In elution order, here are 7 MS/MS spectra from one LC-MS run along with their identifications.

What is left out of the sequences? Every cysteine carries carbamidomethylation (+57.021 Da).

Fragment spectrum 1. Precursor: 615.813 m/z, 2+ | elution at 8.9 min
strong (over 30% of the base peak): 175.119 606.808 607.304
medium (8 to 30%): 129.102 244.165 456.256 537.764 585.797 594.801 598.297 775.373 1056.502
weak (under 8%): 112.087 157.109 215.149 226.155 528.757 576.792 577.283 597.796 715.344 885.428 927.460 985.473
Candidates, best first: {"RLADEEGRER": 0.90}
Residues whose order the peaks leave open: L2-D4, E5-R8
Ions assigned: 112.09 -> Imm-R-NH3 | 157.11 -> y1-H2O | 175.12 -> y1 | 456.26 -> b4 | 528.76 -> b9^2 | 537.76 -> y9^2 | 606.81 -> precursor-H2O^2 | 607.30 -> precursor-NH3^2 | 775.37 -> y6 | 927.46 -> b8 | 1056.50 -> b9

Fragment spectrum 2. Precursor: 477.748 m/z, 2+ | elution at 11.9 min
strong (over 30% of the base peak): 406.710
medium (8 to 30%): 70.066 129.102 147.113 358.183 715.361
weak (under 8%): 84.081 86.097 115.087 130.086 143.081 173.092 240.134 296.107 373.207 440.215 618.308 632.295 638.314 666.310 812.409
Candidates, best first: {"AAPPGTSPEK": 0.99}
Source protein: MICOS complex subunit MIC60 (100123668, A0A7M7LUE4); Residues whose order the peaks leave open: G5-S7, P8-E9
Ions assigned: 70.07 -> Imm-P | 84.08 -> Imm-K-NH3 | 115.09 -> a2 | 129.10 -> y1-H2O | 130.09 -> y1-NH3 | 143.08 -> b2 | 147.11 -> y1 | 240.13 -> b3 | 358.18 -> y7^2 | 373.21 -> y3 | 406.71 -> y8^2 | 440.22 -> internal-PPGTS | 618.31 -> y6 | 715.36 -> y7 | 812.41 -> y8

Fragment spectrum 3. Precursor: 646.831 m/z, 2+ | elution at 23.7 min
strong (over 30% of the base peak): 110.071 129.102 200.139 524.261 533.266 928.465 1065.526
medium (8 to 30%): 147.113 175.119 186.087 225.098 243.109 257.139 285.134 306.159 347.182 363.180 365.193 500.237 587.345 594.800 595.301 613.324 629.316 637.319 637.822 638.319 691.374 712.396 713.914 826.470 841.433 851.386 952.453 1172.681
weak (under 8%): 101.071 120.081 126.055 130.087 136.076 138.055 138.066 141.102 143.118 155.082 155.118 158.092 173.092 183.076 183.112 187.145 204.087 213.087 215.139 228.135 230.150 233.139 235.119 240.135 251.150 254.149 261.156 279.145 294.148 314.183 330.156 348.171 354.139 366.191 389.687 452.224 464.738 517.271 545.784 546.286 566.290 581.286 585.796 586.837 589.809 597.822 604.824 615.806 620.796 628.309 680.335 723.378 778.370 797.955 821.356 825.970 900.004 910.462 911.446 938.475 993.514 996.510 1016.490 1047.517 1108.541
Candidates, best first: {"NIHSEVLHGMR": 0.99}
Residues whose order the peaks leave open: none
Ions assigned: 110.07 -> Imm-H | 158.09 -> y1-NH3 | 175.12 -> y1 | 200.14 -> a2 | 225.10 -> internal-HS | 228.14 -> b2 | 251.15 -> internal-IH | 306.16 -> y2 | 347.18 -> b3-H2O | 354.14 -> internal-HSE | 363.18 -> y3 | 365.19 -> b3 | 452.22 -> b4 | 464.74 -> y8^2 | 500.24 -> y4 | 524.26 -> y9-H2O^2 | 533.27 -> y9^2 | 589.81 -> y10^2 | 613.32 -> y5 | 637.82 -> precursor-H2O^2 | 638.32 -> precursor-NH3^2 | 680.34 -> b6 | 712.40 -> y6 | 841.43 -> y7 | 910.46 -> y8-H2O | 911.45 -> y8-NH3 | 928.47 -> y8 | 1047.52 -> y9-H2O | 1065.53 -> y9

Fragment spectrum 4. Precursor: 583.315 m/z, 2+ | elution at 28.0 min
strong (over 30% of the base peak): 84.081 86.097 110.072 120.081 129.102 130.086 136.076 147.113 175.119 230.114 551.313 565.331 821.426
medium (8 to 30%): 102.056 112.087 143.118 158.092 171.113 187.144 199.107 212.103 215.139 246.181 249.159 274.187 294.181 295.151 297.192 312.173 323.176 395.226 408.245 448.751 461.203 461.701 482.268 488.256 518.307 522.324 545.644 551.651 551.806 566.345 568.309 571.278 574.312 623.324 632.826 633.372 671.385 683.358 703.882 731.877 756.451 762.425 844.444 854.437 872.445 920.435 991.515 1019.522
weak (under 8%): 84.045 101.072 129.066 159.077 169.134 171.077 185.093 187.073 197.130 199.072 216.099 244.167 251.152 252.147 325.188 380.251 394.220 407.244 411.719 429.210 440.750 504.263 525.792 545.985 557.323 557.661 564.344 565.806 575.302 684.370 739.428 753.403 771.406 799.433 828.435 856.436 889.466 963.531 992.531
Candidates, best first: {"AVDREISTFK": 0.99}
Source protein: Transferrin-like domain-containing protein (A0A7M7G350); Residues whose order the peaks leave open: A1-V2, R4-E5
Ions assigned: 84.05 -> Imm-E-H2O | 84.08 -> Imm-K-NH3 | 86.10 -> Imm-L/I | 102.06 -> Imm-E | 112.09 -> Imm-R-NH3 | 120.08 -> Imm-F | 129.10 -> y1-H2O | 130.09 -> y1-NH3 | 143.12 -> a2 | 147.11 -> y1 | 171.11 -> b2 | 294.18 -> y2 | 395.23 -> y3 | 440.75 -> y7^2 | 482.27 -> y4 | 571.28 -> b5 | 574.31 -> precursor-H2O^2 | 684.37 -> b6 | 753.40 -> b7-H2O | 771.41 -> b7 | 854.44 -> b8-H2O | 872.45 -> b8 | 1019.52 -> b9

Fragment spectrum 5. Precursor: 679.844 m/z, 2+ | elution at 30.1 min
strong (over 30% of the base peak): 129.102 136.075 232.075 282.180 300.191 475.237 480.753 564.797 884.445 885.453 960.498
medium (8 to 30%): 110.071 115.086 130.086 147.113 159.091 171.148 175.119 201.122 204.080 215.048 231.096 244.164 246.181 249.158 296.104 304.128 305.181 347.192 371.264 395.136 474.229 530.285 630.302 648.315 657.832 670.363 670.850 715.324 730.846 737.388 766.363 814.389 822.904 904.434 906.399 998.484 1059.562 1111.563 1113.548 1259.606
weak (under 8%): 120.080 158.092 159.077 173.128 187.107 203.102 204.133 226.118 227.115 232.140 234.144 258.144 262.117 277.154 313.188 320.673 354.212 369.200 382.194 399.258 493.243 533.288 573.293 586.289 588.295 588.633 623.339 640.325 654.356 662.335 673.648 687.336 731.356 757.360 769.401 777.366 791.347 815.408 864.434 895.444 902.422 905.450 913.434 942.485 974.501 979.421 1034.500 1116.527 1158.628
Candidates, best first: {"TESRPVVDNWR": 0.99}
Source protein: Eukaryotic translation initiation factor 3 subunit A (100116055, A0A7M7GFH7); Residues whose order the peaks leave open: T1-E2, S3-R4, P5-D8
Ions assigned: 158.09 -> y1-NH3 | 159.09 -> Imm-W | 175.12 -> y1 | 203.10 -> a2 | 231.10 -> b2 | 474.23 -> b4 | 475.24 -> y3 | 564.80 -> y9^2 | 884.45 -> b8 | 885.45 -> y7 | 998.48 -> b9 | 1111.56 -> y9-NH3
Probable second peptide in the scan: ACYLASNPQKEESVDAEK (3+), giving 147.11 -> y1 | 232.08 -> b2 | 347.19 -> y3 | 395.14 -> b3 | 648.32 -> y6 | 906.40 -> y8 | 1034.50 -> y9 | 1259.61 -> y11

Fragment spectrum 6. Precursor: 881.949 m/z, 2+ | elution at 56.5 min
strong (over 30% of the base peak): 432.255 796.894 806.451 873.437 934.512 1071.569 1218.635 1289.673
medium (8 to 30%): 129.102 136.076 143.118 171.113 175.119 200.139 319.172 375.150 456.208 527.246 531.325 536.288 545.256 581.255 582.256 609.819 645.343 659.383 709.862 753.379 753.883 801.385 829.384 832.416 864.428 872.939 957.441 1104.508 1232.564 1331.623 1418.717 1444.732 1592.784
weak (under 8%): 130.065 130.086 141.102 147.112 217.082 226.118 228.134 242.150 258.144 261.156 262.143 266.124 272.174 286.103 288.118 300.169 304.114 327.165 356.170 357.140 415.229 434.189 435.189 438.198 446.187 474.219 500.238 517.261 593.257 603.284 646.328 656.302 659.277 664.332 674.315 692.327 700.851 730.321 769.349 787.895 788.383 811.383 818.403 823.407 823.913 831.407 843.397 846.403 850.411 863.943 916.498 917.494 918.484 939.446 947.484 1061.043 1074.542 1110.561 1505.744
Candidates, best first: {"VASSEAFHQFQVLGSR": 0.99}
Source protein: Bee-milk protein (100120303, A0A7M6UD16); Residues whose order the peaks leave open: G14-S15
Ions assigned: 143.12 -> a2 | 171.11 -> b2 | 175.12 -> y1 | 200.14 -> internal-QV-CO | 217.08 -> internal-SE | 228.13 -> internal-QV | 258.14 -> b3 | 266.12 -> internal-HQ | 286.10 -> internal-SSE-H2O | 288.12 -> internal-SEA | 304.11 -> internal-SSE | 319.17 -> y3 | 327.17 -> b4-H2O | 356.17 -> internal-AFH | 375.15 -> internal-ASSE | 415.23 -> y4-NH3 | 432.26 -> y4 | 435.19 -> internal-SEAF | 456.21 -> b5-H2O | 474.22 -> b5 | 517.26 -> a6 | 527.25 -> b6-H2O | 531.33 -> y5 | 536.29 -> y9^2 | 545.26 -> b6 | 609.82 -> y10^2 | 645.34 -> y11^2 | 659.38 -> y6 | 664.33 -> a7 | 674.32 -> b7-H2O | 692.33 -> b7 | 700.85 -> y12-H2O^2 | 709.86 -> y12^2 | 753.38 -> y13^2 | 753.88 -> y13^2 isotope | 787.90 -> y14-H2O^2 | 788.38 -> y14-NH3^2 | 796.89 -> y14^2 | 801.39 -> a8 | 806.45 -> y7 | 823.41 -> y15-H2O^2 | 829.38 -> b8 | 832.42 -> y15^2 | 872.94 -> precursor-H2O^2 | 873.44 -> precursor-NH3^2 | 916.50 -> y8-H2O | 934.51 -> y8 | 957.44 -> b9 | 1071.57 -> y9 | 1104.51 -> b10 | 1218.64 -> y10 | 1232.56 -> b11 | 1289.67 -> y11 | 1418.72 -> y12 | 1444.73 -> b13 | 1505.74 -> y13 | 1592.78 -> y14

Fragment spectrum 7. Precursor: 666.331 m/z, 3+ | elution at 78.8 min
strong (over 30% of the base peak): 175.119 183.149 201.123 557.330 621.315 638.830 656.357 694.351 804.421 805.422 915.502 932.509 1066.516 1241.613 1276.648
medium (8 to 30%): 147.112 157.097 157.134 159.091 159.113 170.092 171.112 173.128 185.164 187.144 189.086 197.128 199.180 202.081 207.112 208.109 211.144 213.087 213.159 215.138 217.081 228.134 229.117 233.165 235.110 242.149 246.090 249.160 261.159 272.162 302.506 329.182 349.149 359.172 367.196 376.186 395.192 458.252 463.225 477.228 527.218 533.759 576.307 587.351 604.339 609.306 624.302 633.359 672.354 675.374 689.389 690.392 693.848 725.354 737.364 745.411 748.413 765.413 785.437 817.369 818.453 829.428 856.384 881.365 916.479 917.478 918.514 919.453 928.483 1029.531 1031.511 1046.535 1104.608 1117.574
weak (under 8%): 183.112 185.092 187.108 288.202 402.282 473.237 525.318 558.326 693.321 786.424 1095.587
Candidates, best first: {"FSNMLQPIFDEASDKVR": 0.99}
Residues whose order the peaks leave open: F1-S2, M4-Q6, P7-I8, S13-D14, K15-V16
Ions assigned: 175.12 -> y1 | 207.11 -> a2 | 235.11 -> b2 | 329.18 -> y6-H2O^2 | 349.15 -> b3 | 359.17 -> internal-NML | 376.19 -> internal-IFD | 402.28 -> y3 | 473.24 -> internal-PIFD | 533.76 -> y9^2 | 604.34 -> y5 | 638.83 -> y11^2 | 675.37 -> y6 | 693.85 -> y12-H2O^2 | 694.35 -> y12-NH3^2 | 786.42 -> y7-H2O | 804.42 -> y7 | 919.45 -> y8 | 1066.52 -> y9 | 1276.65 -> y11

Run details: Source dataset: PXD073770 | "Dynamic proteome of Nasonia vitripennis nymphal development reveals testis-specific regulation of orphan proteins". Taxon: Nasonia vitripennis. Cleaved with trypsin. MS instrument: Q Exactive HF.